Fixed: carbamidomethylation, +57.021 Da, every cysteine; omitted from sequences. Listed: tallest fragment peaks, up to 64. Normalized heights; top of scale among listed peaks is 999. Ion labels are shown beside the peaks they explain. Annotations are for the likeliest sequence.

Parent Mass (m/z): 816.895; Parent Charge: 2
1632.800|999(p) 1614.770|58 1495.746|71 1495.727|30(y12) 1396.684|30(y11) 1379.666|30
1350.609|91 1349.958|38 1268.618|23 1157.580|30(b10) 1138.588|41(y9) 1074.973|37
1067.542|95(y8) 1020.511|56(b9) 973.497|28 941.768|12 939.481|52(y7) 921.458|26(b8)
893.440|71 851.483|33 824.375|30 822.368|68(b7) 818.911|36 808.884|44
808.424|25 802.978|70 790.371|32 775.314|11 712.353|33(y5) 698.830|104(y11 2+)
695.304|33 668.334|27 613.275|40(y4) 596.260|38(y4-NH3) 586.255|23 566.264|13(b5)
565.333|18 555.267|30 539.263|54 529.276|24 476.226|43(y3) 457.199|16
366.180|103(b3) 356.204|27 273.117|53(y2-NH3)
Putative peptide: HVEEAQQVVHWDR
Match confidence: high, 99%
Other possibilities: nothing close
Elemental formula: C71H105N23O22
Calculated monoisotopic mass: 1631.7805 Da
Explained intensity: 65%
Bonds covered: 10 of 12
Protein: Matrix remodeling-associated protein 8 (MXRA8, Q9BRK3)
Location: 197-209
Stretches of unproven order: W11-R13

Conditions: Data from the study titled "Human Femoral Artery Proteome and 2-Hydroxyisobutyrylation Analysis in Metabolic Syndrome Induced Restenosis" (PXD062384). Species sampled: Homo sapiens. The peptides come from proteins digested with trypsin. Tandem mass spectra were obtained on timsTOF Pro. Fragment peaks have been charge-reduced to 1+ wherever their charge could be determined.